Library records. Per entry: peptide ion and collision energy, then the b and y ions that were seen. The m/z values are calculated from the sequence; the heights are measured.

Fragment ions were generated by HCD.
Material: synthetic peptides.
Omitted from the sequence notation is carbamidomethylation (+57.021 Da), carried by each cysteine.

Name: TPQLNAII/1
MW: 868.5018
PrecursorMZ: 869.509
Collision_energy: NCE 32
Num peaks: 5
199.1077 110 b2
327.1663 360 b3
440.2504 490 b4
554.2933 999 b5
768.4614 30 y7

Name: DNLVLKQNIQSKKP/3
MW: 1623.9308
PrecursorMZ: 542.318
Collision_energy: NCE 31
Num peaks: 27
116.0706 380 y1
230.0771 999 b2
244.1656 170 y2
294.1792 10 y5(2+)
343.1612 440 b3
350.7213 30 y6(2+)
372.2605 20 y3
407.7427 20 y7(2+)
442.2296 110 b4
459.2926 100 y4
463.2587 50 b8(2+)
471.7720 40 y8(2+)
519.8007 10 b9(2+)
535.8195 210 y9(2+)
555.3137 30 b5
587.3511 170 y5
592.3615 549 y10(2+)
641.8957 579 y11(2+)
683.4086 10 b6
698.4377 270 y12(2+)
700.4352 40 y6
755.4592 110 y13(2+)
811.4672 30 b7
814.4781 40 y7
925.5101 100 b8
942.5367 60 y8
1070.6317 20 y9

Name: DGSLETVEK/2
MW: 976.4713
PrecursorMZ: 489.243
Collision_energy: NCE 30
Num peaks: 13
147.1128 230 y1
173.0557 320 b2
260.0877 240 b3
276.1554 200 y2
359.7027 80 y6(2+)
373.1718 30 b4
375.2238 120 y3
403.2187 40 y7(2+)
476.2715 440 y4
605.3141 999 y5
718.3981 509 y6
805.4302 470 y7
862.4517 180 y8

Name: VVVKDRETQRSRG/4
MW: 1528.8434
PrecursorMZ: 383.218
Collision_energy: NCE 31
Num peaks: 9
199.1441 30 b2
330.5127 90 y8(3+)
352.6935 50 y6(2+)
368.8550 30 y9(3+)
411.5533 100 y10(3+)
444.5761 999 y11(3+)
477.5989 839 y12(3+)
495.2654 30 y8(2+)
616.8264 20 y10(2+)